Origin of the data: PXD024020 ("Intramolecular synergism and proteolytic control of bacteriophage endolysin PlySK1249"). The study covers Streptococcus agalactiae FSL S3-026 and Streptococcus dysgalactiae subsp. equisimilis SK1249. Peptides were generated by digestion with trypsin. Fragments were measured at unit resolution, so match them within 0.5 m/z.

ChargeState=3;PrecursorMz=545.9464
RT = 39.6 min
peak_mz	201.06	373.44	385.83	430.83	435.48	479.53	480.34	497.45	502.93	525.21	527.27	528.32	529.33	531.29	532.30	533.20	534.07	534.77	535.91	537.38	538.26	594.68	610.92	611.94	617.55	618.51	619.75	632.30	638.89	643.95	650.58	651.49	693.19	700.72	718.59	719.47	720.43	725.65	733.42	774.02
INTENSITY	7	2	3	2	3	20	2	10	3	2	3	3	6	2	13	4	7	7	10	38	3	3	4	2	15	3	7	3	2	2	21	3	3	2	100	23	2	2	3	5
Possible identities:
#1 VTPEHVEVIDDTPGK | 75%
#2 something unlisted | 25%
Marked peaks:
ion	m/z
b2	201.06
y7++	373.44
y13+++	479.53
b9++	502.93
b11++	617.55
y6	632.30
y13++	718.59